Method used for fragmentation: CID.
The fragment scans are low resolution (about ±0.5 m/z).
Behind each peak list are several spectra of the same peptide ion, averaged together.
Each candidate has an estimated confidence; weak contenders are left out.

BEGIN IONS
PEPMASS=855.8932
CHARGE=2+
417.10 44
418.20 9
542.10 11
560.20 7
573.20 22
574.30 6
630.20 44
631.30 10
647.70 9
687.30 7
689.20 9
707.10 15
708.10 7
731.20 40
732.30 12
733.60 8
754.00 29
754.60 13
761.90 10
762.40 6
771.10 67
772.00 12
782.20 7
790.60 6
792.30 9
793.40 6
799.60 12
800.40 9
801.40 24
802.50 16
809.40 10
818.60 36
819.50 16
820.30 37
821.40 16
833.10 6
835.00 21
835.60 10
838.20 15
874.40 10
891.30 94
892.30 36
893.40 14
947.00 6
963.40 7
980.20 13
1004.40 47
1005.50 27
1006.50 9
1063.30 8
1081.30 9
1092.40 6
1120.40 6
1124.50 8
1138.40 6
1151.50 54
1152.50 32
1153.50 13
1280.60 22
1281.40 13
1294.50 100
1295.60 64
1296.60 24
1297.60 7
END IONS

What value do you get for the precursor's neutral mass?
1709.772 Da, calculated as (m/z − 1.00728) × 2.

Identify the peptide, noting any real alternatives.
LGPYEFIC[Carbamidomethyl]TGRPDEG
Est. probability: 99%

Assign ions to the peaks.
1294.50 b11, 891.30 y8, 771.10 y13^2, 1295.60 b11 iso1, 1151.50 y10, 1004.40 y9, 417.10 y4, 630.20 y6, 731.20 y7, 820.30 b7, 818.60 b14^2, 892.30 y8 iso1, 1152.50 y10 iso1, 754.00 b13^2, 1005.50 y9 iso1, 1280.60 y11, 573.20 y5, 821.40 b7 iso1, 1281.40 y11 iso1, 732.30 y7 iso1, 631.30 y6 iso1, 689.20 b6-H2O, 1081.30 b9, 418.20 y4 iso1, 1063.30 b9-H2O, 963.40 b8-NH3, 560.20 b5, 1138.40 b10, 1120.40 b10-H2O, 574.30 y5 iso1

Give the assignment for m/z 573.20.
It is y5 at m/z 573.20: the last 5 residues (RPDEG), charge 1+.